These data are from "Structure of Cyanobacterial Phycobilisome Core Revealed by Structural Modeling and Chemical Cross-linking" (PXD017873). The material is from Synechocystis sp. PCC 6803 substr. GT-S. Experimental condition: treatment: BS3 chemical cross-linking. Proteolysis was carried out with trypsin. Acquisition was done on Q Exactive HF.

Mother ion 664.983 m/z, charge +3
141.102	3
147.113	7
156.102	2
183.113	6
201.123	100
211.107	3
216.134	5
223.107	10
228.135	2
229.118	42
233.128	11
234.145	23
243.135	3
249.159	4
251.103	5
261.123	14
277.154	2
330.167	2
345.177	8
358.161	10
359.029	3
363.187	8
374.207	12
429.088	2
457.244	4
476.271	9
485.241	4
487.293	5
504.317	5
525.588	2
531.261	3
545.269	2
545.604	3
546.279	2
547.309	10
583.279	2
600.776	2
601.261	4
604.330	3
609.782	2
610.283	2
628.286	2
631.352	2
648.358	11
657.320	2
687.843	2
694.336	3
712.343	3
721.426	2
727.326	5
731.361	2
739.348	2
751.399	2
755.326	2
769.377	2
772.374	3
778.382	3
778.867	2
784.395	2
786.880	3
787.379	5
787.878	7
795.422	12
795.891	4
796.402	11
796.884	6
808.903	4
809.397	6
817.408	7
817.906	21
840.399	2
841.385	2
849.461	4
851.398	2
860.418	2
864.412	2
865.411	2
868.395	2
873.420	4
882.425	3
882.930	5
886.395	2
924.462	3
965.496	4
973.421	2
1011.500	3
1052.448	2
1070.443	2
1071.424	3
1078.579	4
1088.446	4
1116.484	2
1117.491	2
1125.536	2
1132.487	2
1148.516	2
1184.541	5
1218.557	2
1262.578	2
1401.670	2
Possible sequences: unknown